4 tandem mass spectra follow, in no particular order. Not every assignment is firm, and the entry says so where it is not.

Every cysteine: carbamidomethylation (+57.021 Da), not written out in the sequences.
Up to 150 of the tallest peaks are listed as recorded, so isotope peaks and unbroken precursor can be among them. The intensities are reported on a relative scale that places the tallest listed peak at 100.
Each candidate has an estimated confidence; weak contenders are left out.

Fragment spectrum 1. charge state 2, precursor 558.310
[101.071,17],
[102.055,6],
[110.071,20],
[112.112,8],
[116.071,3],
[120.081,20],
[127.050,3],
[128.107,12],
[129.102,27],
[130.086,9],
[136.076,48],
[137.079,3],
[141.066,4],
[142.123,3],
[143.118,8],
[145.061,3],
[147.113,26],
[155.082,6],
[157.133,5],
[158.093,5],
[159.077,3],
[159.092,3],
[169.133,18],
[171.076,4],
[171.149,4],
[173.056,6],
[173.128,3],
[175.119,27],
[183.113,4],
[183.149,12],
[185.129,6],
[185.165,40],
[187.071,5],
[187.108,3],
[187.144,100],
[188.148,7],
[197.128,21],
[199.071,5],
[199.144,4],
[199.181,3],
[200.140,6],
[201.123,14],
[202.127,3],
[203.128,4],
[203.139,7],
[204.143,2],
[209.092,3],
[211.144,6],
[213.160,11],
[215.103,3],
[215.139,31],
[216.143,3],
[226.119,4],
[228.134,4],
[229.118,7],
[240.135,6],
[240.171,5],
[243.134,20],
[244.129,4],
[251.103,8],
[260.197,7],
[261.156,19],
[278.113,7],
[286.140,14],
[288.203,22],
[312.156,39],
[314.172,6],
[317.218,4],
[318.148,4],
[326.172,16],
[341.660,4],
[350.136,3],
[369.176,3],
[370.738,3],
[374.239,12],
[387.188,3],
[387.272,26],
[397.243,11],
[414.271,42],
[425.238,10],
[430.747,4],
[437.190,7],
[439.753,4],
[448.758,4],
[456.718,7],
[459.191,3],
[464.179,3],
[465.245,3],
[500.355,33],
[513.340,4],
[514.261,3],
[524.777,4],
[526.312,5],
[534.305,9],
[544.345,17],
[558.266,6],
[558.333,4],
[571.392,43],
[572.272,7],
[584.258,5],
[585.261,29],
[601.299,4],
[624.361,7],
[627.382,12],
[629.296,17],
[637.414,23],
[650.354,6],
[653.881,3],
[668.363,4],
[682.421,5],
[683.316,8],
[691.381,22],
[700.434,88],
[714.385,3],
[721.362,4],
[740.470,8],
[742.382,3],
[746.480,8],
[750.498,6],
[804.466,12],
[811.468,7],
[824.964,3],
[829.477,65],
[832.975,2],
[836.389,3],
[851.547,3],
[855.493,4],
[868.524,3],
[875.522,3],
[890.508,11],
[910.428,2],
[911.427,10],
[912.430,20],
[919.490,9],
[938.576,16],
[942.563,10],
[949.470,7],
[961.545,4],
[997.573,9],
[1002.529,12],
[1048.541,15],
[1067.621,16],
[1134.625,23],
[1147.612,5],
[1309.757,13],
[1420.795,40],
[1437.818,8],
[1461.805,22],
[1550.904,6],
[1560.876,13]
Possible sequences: {"(+26)-LGDIM(ox)GILNK": "low, 60%"}
Peaks accounted for: 112.112 -> a_1, 129.102 -> y_1-18, 130.086 -> y_1-17, 147.113 -> y_1, 169.133 -> a_2, 197.128 -> b_2, 244.129 -> y_2-17, 261.156 -> y_2, 312.156 -> b_3, 374.239 -> y_3, 397.243 -> a_4, 425.238 -> b_4, 526.312 -> precursor-64^2, 544.345 -> y_5, 572.272 -> b_5, 601.299 -> a_6, 627.382 -> y_6-64, 629.296 -> b_6, 691.381 -> y_6, 714.385 -> a_7, 740.470 -> y_7-64, 742.382 -> b_7, 804.466 -> y_7, 855.493 -> y_8-64, 919.490 -> y_8
Probable co-eluting peptide: GDLEEALVLR, 2+, precursor 557.81. Ions: 173.056 -> b_2, 175.119 -> y_1, 286.140 -> b_3, 288.203 -> y_2, 387.272 -> y_3, 500.355 -> y_4, 571.392 -> y_5, 700.434 -> y_6, 829.477 -> y_7, 942.563 -> y_8

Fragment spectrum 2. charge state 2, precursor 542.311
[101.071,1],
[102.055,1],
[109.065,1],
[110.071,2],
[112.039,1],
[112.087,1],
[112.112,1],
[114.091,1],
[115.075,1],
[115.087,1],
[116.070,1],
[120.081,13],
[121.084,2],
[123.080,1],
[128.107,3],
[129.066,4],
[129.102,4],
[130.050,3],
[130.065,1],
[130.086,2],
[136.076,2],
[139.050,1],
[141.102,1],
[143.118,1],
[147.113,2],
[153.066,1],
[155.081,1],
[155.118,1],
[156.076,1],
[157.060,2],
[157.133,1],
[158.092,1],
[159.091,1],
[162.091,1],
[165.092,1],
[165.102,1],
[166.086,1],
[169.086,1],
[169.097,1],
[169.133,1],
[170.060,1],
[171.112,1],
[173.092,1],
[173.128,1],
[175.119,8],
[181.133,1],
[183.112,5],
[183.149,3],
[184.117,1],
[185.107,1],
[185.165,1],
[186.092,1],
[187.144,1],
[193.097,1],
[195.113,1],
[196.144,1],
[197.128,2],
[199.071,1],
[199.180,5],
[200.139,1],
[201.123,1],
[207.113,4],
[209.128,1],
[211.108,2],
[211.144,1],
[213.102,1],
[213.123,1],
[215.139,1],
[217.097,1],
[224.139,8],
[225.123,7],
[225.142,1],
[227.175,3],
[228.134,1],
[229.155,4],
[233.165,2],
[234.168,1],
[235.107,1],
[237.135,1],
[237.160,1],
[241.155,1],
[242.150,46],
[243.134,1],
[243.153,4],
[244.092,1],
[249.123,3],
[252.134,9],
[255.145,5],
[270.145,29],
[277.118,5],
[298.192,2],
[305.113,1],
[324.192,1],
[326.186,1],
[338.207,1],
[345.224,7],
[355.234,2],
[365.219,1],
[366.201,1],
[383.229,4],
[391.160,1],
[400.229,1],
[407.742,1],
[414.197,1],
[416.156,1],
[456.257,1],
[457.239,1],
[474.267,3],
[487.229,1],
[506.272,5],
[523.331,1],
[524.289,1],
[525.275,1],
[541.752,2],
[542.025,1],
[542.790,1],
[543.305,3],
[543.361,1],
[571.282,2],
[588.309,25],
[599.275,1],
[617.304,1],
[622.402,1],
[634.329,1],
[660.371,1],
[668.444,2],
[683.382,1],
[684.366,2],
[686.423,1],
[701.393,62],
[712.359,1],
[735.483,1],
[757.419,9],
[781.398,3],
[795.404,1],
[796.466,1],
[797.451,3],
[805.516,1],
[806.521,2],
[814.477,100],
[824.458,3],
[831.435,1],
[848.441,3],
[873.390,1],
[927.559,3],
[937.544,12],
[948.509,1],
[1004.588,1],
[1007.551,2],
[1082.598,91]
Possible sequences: {"(ac)-NILLNEGIR": "high, 85%"}
Peaks accounted for: 102.055 -> imm E, 112.087 -> imm R-17, 129.066 -> a_1, 143.118 -> internal GI-28, 157.060 -> b_1, 158.092 -> y_1-17, 171.112 -> internal GI, 175.119 -> y_1, 199.180 -> internal IL-28, 200.139 -> internal LN-28, 227.175 -> internal IL, 228.134 -> internal LN, 242.150 -> a_2, 243.153 -> a_2 13C, 244.092 -> internal NE, 252.134 -> b_2-18, 270.145 -> b_2, 345.224 -> y_3, 355.234 -> a_3, 365.219 -> b_3-18, 366.201 -> b_3-17, 383.229 -> b_3, 407.742 -> y_7^2, 414.197 -> internal LNEG, 456.257 -> y_4-18, 457.239 -> y_4-17, 474.267 -> y_4, 571.282 -> y_5-17, 588.309 -> y_5, 683.382 -> y_6-18, 684.366 -> y_6-17, 701.393 -> y_6, 796.466 -> y_7-18, 797.451 -> y_7-17, 814.477 -> y_7, 927.559 -> y_8

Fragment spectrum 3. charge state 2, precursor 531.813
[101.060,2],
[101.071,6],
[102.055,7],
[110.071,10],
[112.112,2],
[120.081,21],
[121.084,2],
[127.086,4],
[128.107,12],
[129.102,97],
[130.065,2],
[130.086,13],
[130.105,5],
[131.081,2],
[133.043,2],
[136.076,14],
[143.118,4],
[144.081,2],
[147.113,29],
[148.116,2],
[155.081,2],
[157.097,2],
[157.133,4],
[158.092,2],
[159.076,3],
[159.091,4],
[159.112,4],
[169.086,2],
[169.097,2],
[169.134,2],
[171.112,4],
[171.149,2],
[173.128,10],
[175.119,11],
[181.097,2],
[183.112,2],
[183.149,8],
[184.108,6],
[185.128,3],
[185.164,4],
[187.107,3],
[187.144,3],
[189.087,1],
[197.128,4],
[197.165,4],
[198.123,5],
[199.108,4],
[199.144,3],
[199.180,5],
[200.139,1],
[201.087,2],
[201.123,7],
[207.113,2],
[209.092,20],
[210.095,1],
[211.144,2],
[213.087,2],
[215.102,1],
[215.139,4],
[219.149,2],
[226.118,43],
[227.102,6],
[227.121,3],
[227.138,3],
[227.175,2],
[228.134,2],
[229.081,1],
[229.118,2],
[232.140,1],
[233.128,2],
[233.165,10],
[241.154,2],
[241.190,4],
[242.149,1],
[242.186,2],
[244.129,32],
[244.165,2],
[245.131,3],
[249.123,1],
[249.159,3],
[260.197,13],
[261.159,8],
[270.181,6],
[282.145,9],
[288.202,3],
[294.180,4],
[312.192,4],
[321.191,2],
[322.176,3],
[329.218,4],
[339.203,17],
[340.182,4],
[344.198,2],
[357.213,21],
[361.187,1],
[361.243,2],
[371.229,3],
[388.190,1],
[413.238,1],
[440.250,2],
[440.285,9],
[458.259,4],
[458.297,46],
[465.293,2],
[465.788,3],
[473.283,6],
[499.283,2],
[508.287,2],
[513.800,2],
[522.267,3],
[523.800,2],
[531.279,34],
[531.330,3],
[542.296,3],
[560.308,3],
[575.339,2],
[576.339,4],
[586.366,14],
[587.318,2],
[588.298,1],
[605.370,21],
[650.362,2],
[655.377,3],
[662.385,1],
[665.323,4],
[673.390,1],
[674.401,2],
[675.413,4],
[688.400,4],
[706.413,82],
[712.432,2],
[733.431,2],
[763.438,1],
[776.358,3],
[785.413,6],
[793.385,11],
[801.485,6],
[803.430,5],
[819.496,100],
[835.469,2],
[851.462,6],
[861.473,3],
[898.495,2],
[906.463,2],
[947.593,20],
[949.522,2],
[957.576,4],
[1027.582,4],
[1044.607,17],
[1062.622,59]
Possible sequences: {"DKLTFPTLK": "moderate, 75%"}
Peaks accounted for: 120.081 -> imm F, 121.084 -> imm F 13C, 129.102 -> y_1-18, 130.086 -> y_1-17, 130.105 -> y_1-18 13C, 147.113 -> y_1, 148.116 -> y_1 13C, 171.112 -> internal PT-28, 181.097 -> internal PT-18, 187.144 -> internal LT-28, 197.128 -> internal LT-18, 199.108 -> internal PT, 215.139 -> internal LT, 226.118 -> b_2-18, 227.102 -> b_2-17, 227.121 -> b_2-18 13C, 242.186 -> y_2-18, 244.129 -> b_2, 245.131 -> b_2 13C, 249.123 -> internal TF, 260.197 -> y_2, 294.180 -> y_5-18^2, 312.192 -> internal PTL, 329.218 -> a_3, 339.203 -> b_3-18, 340.182 -> b_3-17, 357.213 -> b_3, 361.243 -> y_3, 440.250 -> b_4-18, 440.285 -> y_4-18, 458.259 -> b_4, 458.297 -> y_4, 465.293 -> y_8-18^2, 465.788 -> y_8-17^2, 587.318 -> b_5-18, 588.298 -> b_5-17, 605.370 -> y_5, 688.400 -> y_6-18, 706.413 -> y_6, 785.413 -> b_7-18, 801.485 -> y_7-18, 803.430 -> b_7, 819.496 -> y_7, 898.495 -> b_8-18, 947.593 -> y_8, 1062.622 -> precursor

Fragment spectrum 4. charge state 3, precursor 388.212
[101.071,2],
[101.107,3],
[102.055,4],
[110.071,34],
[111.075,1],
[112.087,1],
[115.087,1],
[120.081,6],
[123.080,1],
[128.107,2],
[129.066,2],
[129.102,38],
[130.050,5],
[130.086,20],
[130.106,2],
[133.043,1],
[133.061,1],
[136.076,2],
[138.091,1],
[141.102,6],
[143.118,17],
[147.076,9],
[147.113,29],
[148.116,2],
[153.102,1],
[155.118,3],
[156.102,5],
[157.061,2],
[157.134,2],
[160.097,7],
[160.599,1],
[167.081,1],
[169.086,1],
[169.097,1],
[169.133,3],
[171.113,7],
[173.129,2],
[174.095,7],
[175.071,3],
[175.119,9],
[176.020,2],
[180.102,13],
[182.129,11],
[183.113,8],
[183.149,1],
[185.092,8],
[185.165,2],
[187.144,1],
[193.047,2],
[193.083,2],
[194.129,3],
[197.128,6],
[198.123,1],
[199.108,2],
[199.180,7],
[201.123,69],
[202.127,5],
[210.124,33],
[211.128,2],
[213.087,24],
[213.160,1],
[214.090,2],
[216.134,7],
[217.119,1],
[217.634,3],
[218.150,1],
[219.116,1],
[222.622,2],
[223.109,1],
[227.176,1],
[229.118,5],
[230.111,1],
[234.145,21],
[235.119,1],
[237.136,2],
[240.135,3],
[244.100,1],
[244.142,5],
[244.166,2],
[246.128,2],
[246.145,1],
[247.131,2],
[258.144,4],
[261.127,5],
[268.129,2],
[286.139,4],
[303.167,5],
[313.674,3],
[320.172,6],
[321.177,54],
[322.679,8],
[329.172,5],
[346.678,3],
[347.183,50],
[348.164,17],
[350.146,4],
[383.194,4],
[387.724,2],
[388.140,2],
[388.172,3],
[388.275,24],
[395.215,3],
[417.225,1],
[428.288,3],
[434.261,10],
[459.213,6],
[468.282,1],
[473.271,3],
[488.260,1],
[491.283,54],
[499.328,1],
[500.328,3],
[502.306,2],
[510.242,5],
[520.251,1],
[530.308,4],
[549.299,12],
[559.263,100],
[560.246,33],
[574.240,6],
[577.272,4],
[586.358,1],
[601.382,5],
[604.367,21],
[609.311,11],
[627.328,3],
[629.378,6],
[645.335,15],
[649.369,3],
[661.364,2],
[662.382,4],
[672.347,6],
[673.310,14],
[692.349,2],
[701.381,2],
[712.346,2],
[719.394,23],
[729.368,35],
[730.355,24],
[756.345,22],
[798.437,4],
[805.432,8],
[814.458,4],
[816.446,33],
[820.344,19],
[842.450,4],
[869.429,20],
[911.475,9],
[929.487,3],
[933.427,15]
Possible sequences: no peptide assigned

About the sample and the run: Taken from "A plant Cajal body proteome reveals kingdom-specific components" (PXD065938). Origin (species): Nicotiana benthamiana. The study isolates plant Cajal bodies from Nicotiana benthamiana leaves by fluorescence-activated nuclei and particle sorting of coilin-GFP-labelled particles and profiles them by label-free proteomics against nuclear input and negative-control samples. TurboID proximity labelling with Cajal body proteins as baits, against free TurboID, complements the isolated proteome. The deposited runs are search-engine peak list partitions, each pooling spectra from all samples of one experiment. The digestion used trypsin. Processing: isotope clusters collapsed and converted to charge 1; other peaks left as measured.